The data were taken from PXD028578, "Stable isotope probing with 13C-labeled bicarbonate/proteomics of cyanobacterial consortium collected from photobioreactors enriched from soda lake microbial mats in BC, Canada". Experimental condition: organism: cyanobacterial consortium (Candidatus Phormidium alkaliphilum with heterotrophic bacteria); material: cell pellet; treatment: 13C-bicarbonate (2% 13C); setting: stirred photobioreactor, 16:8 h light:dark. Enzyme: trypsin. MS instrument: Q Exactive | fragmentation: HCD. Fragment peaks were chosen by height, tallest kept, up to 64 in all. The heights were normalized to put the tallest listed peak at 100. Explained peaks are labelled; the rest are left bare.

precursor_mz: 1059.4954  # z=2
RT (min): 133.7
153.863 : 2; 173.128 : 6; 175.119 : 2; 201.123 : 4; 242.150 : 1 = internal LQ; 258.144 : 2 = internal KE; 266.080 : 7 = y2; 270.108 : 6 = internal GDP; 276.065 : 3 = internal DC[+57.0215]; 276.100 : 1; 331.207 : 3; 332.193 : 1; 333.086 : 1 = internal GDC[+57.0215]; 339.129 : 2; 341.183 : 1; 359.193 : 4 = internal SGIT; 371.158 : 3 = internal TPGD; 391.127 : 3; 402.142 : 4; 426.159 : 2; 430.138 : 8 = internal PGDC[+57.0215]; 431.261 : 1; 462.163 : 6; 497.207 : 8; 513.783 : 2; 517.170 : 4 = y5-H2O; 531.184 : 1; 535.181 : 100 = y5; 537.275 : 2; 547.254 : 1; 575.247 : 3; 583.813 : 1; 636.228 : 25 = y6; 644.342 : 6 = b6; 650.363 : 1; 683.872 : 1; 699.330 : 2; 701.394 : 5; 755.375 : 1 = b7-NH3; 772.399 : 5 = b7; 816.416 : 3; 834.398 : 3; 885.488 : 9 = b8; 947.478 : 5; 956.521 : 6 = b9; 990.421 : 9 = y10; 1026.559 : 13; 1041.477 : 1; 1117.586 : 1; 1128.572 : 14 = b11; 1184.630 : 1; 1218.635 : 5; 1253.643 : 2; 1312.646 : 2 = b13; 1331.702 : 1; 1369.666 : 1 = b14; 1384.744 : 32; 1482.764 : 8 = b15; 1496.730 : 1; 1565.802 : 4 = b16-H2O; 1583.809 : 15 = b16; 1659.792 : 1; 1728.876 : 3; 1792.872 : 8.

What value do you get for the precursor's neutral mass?
2116.976 Da, where the mass equals 2 times (m/z − 1.00728).

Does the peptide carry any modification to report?
Yes. What should be reported: carbamidomethylation on C20.

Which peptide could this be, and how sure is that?
MKEAALQIAGDPSGITPGDC[+57.0215]S
Estimated probability: 0.99